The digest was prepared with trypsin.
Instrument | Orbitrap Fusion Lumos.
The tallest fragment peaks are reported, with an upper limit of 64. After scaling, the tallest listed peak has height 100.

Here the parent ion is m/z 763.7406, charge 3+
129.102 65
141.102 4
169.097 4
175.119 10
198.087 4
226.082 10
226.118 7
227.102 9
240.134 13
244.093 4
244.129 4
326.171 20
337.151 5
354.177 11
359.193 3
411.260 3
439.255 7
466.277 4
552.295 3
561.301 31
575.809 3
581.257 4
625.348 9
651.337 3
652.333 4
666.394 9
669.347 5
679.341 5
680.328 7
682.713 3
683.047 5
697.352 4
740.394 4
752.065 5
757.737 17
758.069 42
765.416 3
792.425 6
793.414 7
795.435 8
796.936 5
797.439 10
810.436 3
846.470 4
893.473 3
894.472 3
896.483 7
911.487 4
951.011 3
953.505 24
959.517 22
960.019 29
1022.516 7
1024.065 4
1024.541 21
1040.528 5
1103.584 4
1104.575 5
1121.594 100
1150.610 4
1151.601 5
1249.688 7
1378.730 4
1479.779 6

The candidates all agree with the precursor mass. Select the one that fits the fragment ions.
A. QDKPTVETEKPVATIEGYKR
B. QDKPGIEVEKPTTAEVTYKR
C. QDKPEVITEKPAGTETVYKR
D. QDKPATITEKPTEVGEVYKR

Option: C; peptide: QDKPEVITEKPAGTETVYKR. Matching b and y ions: 7 for A, 6 for B, 22 for C and 4 for D.

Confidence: firm
Peak identities: 141.102 int. PA-CO; 169.097 int. PA; 175.119 y1+; 226.082 b2-H2O+; 226.118 b4-H2O++; 227.102 int. PE; 244.093 b2+; 244.129 int. DK; 326.171 int. PEV; 354.177 b3-H2O+; 359.193 int. TEK; 439.255 int. PEVI; 466.277 y3+; 552.295 y10-H2O++; 561.301 y10++; 575.809 b10-H2O++; 581.257 b5-NH3+; 625.348 y11++; 666.394 y5+; 669.347 int. PEVITE; 679.341 b6-H2O+; 680.328 b6-NH3+; 682.713 y18+++; 683.047 y18+++ iso1; 697.352 b6+; 740.394 y13++; 757.737 precursor-H2O+++; 758.069 precursor-NH3+++; 792.425 b7-H2O+; 793.414 b7-NH3+; 795.435 y6+; 796.936 y14++; 810.436 b7+; 846.470 y15++; 893.473 b8-H2O+; 896.483 y7+; 911.487 b8+; 951.011 y17-NH3++; 953.505 y8+; 959.517 y17++; 960.019 y17++ iso1; 1022.516 b9-H2O+; 1024.541 y9+; 1040.528 b9+; 1103.584 y10-H2O+; 1104.575 y10-NH3+; 1121.594 y10+; 1150.610 b10-H2O+; 1151.601 b10-NH3+; 1249.688 y11+; 1378.730 y12+; 1479.779 y13+